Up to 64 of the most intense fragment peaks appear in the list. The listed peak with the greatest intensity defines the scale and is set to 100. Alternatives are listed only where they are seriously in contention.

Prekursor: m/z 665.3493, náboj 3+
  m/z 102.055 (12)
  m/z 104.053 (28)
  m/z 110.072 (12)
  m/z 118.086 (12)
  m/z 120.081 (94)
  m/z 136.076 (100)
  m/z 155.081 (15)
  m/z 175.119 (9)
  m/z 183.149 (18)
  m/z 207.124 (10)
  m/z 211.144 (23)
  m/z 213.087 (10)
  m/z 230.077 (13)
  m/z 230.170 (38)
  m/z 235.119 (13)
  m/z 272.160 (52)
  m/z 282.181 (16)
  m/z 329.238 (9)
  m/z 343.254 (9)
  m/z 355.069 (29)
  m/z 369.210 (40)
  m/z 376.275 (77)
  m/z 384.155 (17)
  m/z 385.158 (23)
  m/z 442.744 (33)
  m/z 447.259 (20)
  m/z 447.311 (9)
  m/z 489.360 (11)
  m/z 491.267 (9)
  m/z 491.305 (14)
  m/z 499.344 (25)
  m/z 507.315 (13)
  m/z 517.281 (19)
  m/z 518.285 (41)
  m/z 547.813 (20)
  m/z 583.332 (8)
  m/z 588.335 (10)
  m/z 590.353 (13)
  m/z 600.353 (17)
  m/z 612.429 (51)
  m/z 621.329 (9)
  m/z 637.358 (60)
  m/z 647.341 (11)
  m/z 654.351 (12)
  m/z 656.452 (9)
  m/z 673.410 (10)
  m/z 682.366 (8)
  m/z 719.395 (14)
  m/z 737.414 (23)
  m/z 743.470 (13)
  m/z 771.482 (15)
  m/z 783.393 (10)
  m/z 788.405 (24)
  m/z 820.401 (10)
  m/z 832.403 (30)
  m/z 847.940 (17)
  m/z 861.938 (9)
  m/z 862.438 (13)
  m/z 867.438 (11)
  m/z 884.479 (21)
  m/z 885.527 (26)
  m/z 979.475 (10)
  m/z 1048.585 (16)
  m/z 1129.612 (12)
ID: [TMT6plex]-VLGIMQEEPHPDFPGV
Estimated probability: 99%
Other contenders: -
Molecular formula: C88[13C]4H141N20[15N]O26S
Source protein: Tripartite tricarboxylate transporter substrate binding protein (DQK91_02585, A0A6P1ZQS4)
Location: 217-232
Specificity: one end was not made by the enzyme
Order taken from the database: L2-G3, Q6-E8, P9-H10, P11-D12, P14-G15
Annotation:
ion	m/z
E immonium	102.055
M immonium	104.053
H immonium	110.072
y1	118.086
F immonium	120.081
intact tag	230.170
y3	272.160
b1	329.238
b3	499.344
b4	612.429
b10++	682.366
b5	743.470
b12++	788.405
b13++	861.938
b13++ iso1	862.438
b8	1129.612

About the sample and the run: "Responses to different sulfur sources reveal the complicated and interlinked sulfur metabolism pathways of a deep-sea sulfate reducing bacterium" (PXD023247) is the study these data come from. Sample from Oceanidesulfovibrio marinus. Sample conditions: run type: fraction series; strain: CS1; material: cells. Proteolytic enzyme: trypsin. Tandem mass spectra were obtained on Q Exactive Plus by means of HCD fragmentation.